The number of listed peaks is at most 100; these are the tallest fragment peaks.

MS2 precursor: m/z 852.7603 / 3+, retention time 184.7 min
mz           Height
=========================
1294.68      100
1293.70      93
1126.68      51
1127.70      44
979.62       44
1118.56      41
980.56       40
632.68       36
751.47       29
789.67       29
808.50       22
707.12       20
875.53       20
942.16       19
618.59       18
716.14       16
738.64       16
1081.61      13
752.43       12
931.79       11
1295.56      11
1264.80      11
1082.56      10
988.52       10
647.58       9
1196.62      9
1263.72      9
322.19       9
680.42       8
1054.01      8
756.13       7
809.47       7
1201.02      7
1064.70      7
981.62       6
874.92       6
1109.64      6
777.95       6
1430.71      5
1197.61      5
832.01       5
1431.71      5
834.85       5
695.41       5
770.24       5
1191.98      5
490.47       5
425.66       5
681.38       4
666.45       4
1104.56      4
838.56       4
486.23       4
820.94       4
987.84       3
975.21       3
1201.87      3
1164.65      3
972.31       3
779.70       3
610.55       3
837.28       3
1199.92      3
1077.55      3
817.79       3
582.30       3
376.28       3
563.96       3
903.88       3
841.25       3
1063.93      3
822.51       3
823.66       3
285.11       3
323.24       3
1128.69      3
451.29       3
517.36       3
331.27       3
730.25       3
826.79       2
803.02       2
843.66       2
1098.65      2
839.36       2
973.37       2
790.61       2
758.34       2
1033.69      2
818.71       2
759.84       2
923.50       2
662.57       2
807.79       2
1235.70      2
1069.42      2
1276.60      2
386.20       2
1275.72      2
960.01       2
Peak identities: {"y11": 1293.70, "b8": 1126.68, "b8 isotope": 1127.70, "b7": 979.62, "y8": 980.56, "b9++": 632.68, "b5": 751.47, "y13++": 789.67, "y6": 808.50, "y12-H2O++": 707.12, "y12++": 716.14, "b11++": 738.64, "y9": 1081.61, "b5 isotope": 752.43, "b15++": 931.79, "y9 isotope": 1082.56, "y11++": 647.58, "y10": 1196.62, "b9": 1263.72, "y2": 322.19, "b4": 680.42, "b17++": 1054.01, "y6 isotope": 809.47, "y8 isotope": 981.62, "y12": 1430.71, "y10 isotope": 1197.61, "y12 isotope": 1431.71, "y5": 695.41, "b4 isotope": 681.38, "y4": 582.30, "y3": 451.29, "b3": 517.36, "b1": 331.27, "y7": 923.50}
Proposed peptide: (tmt)-TVSYAVEFHPDTGDIIMEFR
Confidence in the match: 99%
Calculated mass: 2555.2569 Da
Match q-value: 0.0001
Species: Homo sapiens
Neutral mass: 2555.259 Da

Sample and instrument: This one is from Homo sapiens. Conditions of this sample: run type: fraction series; strain: Jurkat; material: cells; health: T-cell acute lymphoblastic leukemia cell line; time: 4 hours; tmt channels: vehicle (DMSO) x3, ALV1 1 µM, ALV2 1 µM; fraction: 8. The sample was digested using trypsin. Mass spectrometer Orbitrap Fusion Lumos, fragmentation CID. Fragment tolerance: 0.5 m/z.